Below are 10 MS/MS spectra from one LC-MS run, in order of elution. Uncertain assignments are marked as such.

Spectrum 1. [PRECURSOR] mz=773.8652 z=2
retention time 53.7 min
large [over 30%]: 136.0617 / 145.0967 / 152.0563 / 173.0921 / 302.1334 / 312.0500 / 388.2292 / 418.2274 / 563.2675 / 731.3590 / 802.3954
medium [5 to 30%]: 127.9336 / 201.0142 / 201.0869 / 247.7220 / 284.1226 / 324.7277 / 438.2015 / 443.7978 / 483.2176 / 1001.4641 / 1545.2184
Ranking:
- TAEATEAAAPASAEEK | 0.90
Peak identities:
m/z 145.0967: a(2)+
m/z 173.0921: b(2)+
m/z 284.1226: b(3)-H2O+
m/z 302.1334: b(3)+
m/z 563.2675: y(5)+
m/z 731.3590: y(7)+
m/z 802.3954: y(8)+

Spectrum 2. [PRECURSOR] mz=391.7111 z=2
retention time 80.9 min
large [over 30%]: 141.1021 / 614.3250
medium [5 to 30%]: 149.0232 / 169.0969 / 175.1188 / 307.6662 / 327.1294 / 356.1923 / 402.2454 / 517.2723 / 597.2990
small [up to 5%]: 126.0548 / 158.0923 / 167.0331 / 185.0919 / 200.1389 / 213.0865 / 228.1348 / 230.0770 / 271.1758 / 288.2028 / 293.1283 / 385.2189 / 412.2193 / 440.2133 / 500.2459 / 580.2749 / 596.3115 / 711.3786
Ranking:
- APPDNLR | 0.99
Peak identities:
m/z 141.1021: a(2)+
m/z 158.0923: y(1)-NH3+
m/z 169.0969: b(2)+
m/z 175.1188: y(1)+
m/z 185.0919: internal-PD-CO
m/z 200.1389: internal-NL-CO
m/z 213.0865: internal-PD
m/z 228.1348: internal-NL
m/z 230.0770: internal-DN
m/z 271.1758: y(2)-NH3+
m/z 288.2028: y(2)+
m/z 307.6662: y(5)++
m/z 327.1294: internal-PDN
m/z 356.1923: y(6)++
m/z 385.2189: y(3)-NH3+
m/z 402.2454: y(3)+
m/z 440.2133: internal-PDNL
m/z 500.2459: y(4)-NH3+
m/z 517.2723: y(4)+
m/z 596.3115: y(5)-H2O+
m/z 597.2990: y(5)-NH3+
m/z 614.3250: y(5)+
m/z 711.3786: y(6)+

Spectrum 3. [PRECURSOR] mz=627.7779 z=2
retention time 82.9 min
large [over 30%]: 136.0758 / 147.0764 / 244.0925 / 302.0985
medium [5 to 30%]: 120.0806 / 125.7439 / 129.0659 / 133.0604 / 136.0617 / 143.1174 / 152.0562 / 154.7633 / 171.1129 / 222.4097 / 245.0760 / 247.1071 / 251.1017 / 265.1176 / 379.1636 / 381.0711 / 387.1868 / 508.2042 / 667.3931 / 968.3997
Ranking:
- AGDYTSVDEGIGA | 0.75
Peak identities:
m/z 129.0659: b(2)+
m/z 136.0758: immonium Y
m/z 143.1174: internal-GI-CO
m/z 147.0764: y(2)+
m/z 171.1129: internal-GI
m/z 244.0925: b(3)+
m/z 245.0760: internal-DE
m/z 247.1071: internal-YT-H2O
m/z 265.1176: internal-YT
m/z 302.0985: internal-DEG
m/z 508.2042: b(5)+

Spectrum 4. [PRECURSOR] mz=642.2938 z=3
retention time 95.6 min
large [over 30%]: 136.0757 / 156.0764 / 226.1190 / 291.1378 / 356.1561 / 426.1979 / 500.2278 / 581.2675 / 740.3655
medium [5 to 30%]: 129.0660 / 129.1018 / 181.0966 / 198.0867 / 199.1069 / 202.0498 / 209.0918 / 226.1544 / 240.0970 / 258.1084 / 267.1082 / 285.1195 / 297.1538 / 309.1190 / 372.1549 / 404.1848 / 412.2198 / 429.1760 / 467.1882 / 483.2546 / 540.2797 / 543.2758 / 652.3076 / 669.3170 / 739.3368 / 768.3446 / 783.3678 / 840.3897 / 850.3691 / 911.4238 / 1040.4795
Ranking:
- EPYGPKEGAEQSAPQAEH | 0.90
Peak identities:
m/z 129.0660: internal-GA
m/z 136.0757: immonium Y
m/z 156.0764: y(1)+
m/z 199.1069: a(2)+
m/z 209.0918: b(2)-H2O+
m/z 226.1190: internal-PQ
m/z 226.1544: internal-PK
m/z 240.0970: internal-EQ-H2O
m/z 258.1084: internal-EQ
m/z 267.1082: y(2)-H2O+
m/z 285.1195: y(2)+
m/z 291.1378: y(5)++
m/z 297.1538: internal-APQ
m/z 356.1561: y(3)+
m/z 372.1549: b(3)-H2O+
m/z 412.2198: internal-GPKE
m/z 426.1979: internal-PQAE
m/z 429.1760: b(4)-H2O+
m/z 467.1882: y(4)-NH3+
m/z 483.2546: internal-PKEGA
m/z 581.2675: y(5)+
m/z 652.3076: y(6)+
m/z 739.3368: y(7)+
m/z 783.3678: b(7)-H2O+
m/z 840.3897: b(8)-H2O+
m/z 850.3691: y(8)-NH3+
m/z 911.4238: b(9)-H2O+

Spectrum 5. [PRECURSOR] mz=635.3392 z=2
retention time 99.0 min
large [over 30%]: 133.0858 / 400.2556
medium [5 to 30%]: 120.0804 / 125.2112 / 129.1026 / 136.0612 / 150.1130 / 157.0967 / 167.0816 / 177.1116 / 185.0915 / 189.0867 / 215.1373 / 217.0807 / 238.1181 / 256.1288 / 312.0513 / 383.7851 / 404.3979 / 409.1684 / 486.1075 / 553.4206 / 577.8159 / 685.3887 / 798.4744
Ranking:
- TDPSALGIDPGVK | 0.90
Peak identities:
m/z 129.1026: y(1)-H2O+
m/z 189.0867: a(2)+
m/z 217.0807: b(2)+
m/z 238.1181: internal-PSA-H2O
m/z 256.1288: internal-PSA
m/z 400.2556: y(4)+
m/z 685.3887: y(7)+
m/z 798.4744: y(8)+

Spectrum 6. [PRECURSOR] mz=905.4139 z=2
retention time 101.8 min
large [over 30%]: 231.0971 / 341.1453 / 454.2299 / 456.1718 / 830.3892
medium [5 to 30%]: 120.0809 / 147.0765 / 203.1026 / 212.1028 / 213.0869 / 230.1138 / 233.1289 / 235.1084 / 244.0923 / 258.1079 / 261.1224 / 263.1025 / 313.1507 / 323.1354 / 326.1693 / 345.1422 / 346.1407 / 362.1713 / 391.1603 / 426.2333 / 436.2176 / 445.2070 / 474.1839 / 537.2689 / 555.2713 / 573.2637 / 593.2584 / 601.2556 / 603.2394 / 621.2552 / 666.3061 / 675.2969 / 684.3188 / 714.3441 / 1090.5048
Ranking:
- ETQDFVPYPGGEITEGA | 0.90
Peak identities:
m/z 120.0809: immonium F
m/z 147.0765: y(2)+
m/z 203.1026: a(2)+
m/z 212.1028: internal-PGG
m/z 213.0869: b(2)-H2O+
m/z 230.1138: internal-TQ
m/z 231.0971: b(2)+
m/z 233.1289: internal-PY-CO
m/z 235.1084: internal-DF-CO
m/z 244.0923: internal-QD
m/z 258.1079: y(3)-H2O+
m/z 261.1224: internal-PY
m/z 263.1025: internal-DF
m/z 341.1453: b(3)-H2O+
m/z 345.1422: internal-TQD
m/z 362.1713: internal-DFV
m/z 391.1603: internal-QDF
m/z 454.2299: internal-PGGEI
m/z 456.1718: b(4)-H2O+
m/z 474.1839: b(4)+
m/z 593.2584: a(5)+
m/z 603.2394: b(5)-H2O+
m/z 621.2552: b(5)+
m/z 830.3892: y(9)+
m/z 1090.5048: y(11)+

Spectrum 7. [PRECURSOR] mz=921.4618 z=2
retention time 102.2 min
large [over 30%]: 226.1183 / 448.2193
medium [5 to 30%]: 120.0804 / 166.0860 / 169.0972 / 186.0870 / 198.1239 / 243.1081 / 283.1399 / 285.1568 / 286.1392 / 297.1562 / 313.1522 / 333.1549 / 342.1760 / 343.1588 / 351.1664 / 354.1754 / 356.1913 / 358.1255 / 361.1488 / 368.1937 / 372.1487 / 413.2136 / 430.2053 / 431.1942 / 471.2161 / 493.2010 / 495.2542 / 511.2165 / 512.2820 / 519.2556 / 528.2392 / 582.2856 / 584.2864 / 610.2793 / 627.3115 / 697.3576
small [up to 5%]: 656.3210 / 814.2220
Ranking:
- DAVNAGVLGNANQVAPQGF | 0.90
Peak identities:
m/z 120.0804: immonium F
m/z 166.0860: y(1)+
m/z 169.0972: internal-AP
m/z 186.0870: internal-NA
m/z 198.1239: internal-PQ-CO
m/z 226.1183: internal-PQ
m/z 243.1081: internal-NQ
m/z 283.1399: internal-PQG
m/z 285.1568: internal-AVN
m/z 286.1392: b(3)+
m/z 297.1562: internal-APQ
m/z 333.1549: y(3)-H2O+
m/z 342.1760: internal-NQV
m/z 351.1664: y(3)+
m/z 354.1754: internal-APQG
m/z 356.1913: internal-AVNA
m/z 413.2136: internal-ANQV
m/z 430.2053: y(4)-H2O+
m/z 431.1942: y(4)-NH3+
m/z 448.2193: y(4)+
m/z 471.2161: b(5)+
m/z 511.2165: b(6)-NH3+
m/z 519.2556: y(5)+
m/z 528.2392: b(6)+
m/z 610.2793: b(7)-NH3+
m/z 627.3115: b(7)+

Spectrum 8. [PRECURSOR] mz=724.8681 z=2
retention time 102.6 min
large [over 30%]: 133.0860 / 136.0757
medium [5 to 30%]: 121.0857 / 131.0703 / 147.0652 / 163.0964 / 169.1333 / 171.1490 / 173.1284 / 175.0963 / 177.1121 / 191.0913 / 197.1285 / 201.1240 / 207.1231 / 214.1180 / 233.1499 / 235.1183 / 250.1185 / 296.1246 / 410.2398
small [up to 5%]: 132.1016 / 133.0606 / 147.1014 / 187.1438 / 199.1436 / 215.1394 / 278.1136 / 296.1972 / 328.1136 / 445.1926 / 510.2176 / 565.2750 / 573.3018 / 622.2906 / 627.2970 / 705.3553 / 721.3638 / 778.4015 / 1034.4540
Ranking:
- SLEDTVVPVVNYN | 0.80
Peak identities:
m/z 133.0606: y(1)+
m/z 136.0757: immonium Y
m/z 173.1284: a(2)+
m/z 201.1240: b(2)+
m/z 278.1136: y(2)-H2O+
m/z 296.1246: y(2)+
m/z 445.1926: b(4)+
m/z 627.2970: b(6)-H2O+
m/z 705.3553: y(6)+

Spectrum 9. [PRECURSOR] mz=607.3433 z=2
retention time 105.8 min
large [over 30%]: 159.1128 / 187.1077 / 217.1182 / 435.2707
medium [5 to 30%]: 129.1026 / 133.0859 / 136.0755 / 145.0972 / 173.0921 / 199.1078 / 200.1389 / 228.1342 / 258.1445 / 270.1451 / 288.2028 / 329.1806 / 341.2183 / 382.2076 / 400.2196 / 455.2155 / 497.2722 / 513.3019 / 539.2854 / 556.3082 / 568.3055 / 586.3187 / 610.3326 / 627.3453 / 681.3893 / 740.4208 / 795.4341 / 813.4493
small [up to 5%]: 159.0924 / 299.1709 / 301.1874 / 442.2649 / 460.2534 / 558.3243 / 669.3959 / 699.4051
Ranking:
- SVATGGLINIATP | 0.99
Peak identities:
m/z 145.0972: internal-AT-CO
m/z 159.1128: a(2)+
m/z 173.0921: internal-AT
m/z 187.1077: b(2)+
m/z 199.1078: y(2)-H2O+
m/z 200.1389: internal-IN-CO
m/z 217.1182: y(2)+
m/z 228.1342: internal-IN
m/z 258.1445: b(3)+
m/z 270.1451: y(3)-H2O+
m/z 299.1709: internal-NIA
m/z 329.1806: internal-VATG
m/z 341.2183: internal-LIN
m/z 400.2196: internal-NIAT
m/z 497.2722: y(5)-H2O+
m/z 558.3243: a(7)+
m/z 568.3055: b(7)-H2O+
m/z 586.3187: b(7)+
m/z 681.3893: b(8)-H2O+
m/z 699.4051: b(8)+
m/z 795.4341: b(9)-H2O+
m/z 813.4493: b(9)+

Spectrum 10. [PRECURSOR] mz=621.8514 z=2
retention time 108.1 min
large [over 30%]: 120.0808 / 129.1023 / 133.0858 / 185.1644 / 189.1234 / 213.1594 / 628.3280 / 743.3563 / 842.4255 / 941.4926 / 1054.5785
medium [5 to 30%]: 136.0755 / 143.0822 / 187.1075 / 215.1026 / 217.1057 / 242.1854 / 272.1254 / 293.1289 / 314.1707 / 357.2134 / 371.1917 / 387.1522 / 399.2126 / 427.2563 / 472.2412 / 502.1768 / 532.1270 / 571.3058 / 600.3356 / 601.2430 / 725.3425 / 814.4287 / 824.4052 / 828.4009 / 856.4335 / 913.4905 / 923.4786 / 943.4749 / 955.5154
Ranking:
- LKDDGVDVVLVA | 0.99
Peak identities:
m/z 185.1644: internal-VL-CO
m/z 187.1075: internal-VD-CO
m/z 189.1234: y(2)+
m/z 213.1594: internal-VL
m/z 215.1026: internal-VD
m/z 242.1854: b(2)+
m/z 272.1254: internal-DGV
m/z 314.1707: internal-VDV
m/z 357.2134: b(3)+
m/z 371.1917: internal-GVDV
m/z 387.1522: internal-DDGV
m/z 427.2563: internal-DVVL
m/z 472.2412: b(4)+
m/z 600.3356: a(6)+
m/z 628.3280: b(6)+
m/z 725.3425: b(7)-H2O+
m/z 743.3563: b(7)+
m/z 814.4287: a(8)+
m/z 842.4255: b(8)+
m/z 923.4786: b(9)-H2O+
m/z 941.4926: b(9)+
m/z 1054.5785: b(10)+

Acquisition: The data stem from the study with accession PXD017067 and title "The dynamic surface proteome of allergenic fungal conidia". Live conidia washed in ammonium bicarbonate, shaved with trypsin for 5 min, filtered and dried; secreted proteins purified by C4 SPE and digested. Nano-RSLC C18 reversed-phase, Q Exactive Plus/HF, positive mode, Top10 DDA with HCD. Protein digestion was performed with trypsin.